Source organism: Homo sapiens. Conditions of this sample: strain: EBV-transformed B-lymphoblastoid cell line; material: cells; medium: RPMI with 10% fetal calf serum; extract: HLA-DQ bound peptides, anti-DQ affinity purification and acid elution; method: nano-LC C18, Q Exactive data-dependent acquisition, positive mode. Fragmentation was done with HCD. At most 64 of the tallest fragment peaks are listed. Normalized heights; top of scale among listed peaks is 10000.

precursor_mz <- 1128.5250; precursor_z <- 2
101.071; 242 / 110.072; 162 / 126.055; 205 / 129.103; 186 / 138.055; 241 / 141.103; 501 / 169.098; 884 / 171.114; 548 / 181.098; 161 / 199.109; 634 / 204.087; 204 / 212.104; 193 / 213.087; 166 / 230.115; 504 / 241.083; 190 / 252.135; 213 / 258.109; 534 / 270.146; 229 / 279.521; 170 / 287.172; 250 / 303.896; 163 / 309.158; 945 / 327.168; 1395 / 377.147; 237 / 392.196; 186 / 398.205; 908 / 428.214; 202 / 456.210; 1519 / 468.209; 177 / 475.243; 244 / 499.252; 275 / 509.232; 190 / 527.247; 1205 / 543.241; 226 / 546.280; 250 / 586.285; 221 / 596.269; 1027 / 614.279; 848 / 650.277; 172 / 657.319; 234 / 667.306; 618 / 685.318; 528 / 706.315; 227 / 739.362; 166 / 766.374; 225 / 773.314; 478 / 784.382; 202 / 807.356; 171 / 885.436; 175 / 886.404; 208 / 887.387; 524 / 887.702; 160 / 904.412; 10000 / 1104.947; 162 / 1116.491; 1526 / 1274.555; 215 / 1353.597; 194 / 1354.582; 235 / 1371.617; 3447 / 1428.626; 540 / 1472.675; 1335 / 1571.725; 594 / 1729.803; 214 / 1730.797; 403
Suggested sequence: APTQESAVTPGTPDPTC[Carbamidomethyl]AGRWG
Certainty: secure
Other possibilities: none close
Calculated monoisotopic mass: 2255.0277 Da; Intensity explained: 90%; Protein match: Tumor necrosis factor receptor superfamily member 13B (TNFRSF13B, O14836); Location: 239-260; Organism: Homo sapiens; Observed mass: 2255.035 Da
Fragment ions:
475.243,y4
546.280,y5
706.315,y6
807.356,y7
904.412,y8
1116.491,y10
1274.555,y12
1371.617,y13
1472.675,y14
1571.725,y15
1729.803,y17
169.098,b2
270.146,b3
398.205,b4
527.247,b5
614.279,b6
685.318,b7
784.382,b8
885.436,b9
886.404,y8-H2O
887.387,y8-NH3
1353.597,y13-H2O
1354.582,y13-NH3
252.135,b3-H2O
509.232,b5-H2O
596.269,b6-H2O
667.306,b7-H2O
766.374,b8-H2O
141.103,a2
499.252,a5
586.285,a6
657.319,a7
171.114,AV internal
181.098,PT-H2O internal
199.109,PT internal
212.104,TQ-H2O internal
213.087,PD internal
230.115,TQ internal
258.109,QE internal
309.158,PTQ-H2O internal
327.168,PTQ internal
456.210,PTQE internal
468.209,PGTPD internal
543.241,PTQES internal
101.071,Q immonium
1730.797,y17 isotope